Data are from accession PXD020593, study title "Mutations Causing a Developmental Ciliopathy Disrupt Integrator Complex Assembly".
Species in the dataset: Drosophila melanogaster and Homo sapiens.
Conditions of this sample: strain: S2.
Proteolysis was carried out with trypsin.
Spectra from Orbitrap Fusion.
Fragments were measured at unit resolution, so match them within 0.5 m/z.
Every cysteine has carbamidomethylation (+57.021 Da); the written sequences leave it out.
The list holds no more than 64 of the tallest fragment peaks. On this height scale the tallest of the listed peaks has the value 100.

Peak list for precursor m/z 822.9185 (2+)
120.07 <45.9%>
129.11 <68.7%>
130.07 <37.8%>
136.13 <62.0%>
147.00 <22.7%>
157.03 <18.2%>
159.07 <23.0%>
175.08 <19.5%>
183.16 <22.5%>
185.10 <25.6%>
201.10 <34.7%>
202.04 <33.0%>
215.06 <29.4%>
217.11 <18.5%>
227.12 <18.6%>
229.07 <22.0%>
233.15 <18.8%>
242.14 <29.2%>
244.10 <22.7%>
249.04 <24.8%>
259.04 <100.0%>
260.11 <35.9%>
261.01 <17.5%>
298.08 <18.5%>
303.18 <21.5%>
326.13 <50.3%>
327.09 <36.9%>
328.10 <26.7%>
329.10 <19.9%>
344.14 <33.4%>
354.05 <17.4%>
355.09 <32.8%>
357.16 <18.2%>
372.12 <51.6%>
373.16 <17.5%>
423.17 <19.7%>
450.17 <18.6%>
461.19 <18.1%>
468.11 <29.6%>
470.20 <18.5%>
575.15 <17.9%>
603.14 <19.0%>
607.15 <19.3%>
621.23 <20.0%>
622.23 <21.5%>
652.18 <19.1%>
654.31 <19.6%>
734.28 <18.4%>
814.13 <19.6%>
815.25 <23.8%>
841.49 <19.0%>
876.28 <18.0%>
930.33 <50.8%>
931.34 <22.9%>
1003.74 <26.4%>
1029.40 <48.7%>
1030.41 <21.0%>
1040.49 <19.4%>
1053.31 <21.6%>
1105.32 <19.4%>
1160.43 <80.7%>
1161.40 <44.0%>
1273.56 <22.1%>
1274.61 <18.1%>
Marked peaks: 147.00 -> y1, 260.11 -> y2, 423.17 -> y3, 652.18 -> y5, 815.25 -> y6, 930.33 -> y7, 1029.40 -> y8, 1160.43 -> y9, 1273.56 -> y10, 259.04 -> b3, 372.12 -> b4, 242.14 -> y2-18, 185.10 -> b2-17, 354.05 -> b4-18, 355.09 -> b4-17, 468.11 -> b5-17, 344.14 -> a4, 136.13 -> imm. Y, 373.16 -> b4 isotope, 931.34 -> y7 isotope, 1030.41 -> y8 isotope, 1161.40 -> y9 isotope, 1274.61 -> y10 isotope
Peptide: SNGLIMVDYTQYLK
Confidence in the match: 99%
Error: -0.3 ppm; Bonds covered: 10 of 13; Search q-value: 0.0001; Protein: Protein suppressor of sable (su(sable), P22293); Observed mass: 1643.822 Da; Stretches of unproven order: S1-G3, T10-Q11